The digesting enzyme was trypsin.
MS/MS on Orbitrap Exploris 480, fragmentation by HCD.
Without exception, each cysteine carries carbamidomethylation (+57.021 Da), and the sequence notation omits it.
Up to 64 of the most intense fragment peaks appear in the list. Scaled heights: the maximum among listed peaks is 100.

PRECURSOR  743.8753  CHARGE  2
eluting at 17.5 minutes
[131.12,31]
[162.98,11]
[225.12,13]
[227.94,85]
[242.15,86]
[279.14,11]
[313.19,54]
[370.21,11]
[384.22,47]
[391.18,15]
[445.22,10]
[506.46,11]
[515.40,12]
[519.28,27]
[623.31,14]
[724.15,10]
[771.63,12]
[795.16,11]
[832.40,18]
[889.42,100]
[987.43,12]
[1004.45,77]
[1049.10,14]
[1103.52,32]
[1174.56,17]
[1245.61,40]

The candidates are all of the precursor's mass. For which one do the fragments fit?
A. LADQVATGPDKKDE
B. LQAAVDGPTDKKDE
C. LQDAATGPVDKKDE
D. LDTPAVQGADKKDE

B fits best.

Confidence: secure
Ions assigned:
391.18	y3
519.28	y4
832.40	y7
889.42	y8
445.22	y8++
1004.45	y9
1103.52	y10
1174.56	y11
1245.61	y12
623.31	y12++
242.15	b2
313.19	b3
384.22	b4
987.43	y9-NH3
225.12	b2-NH3
370.21	QAAV internal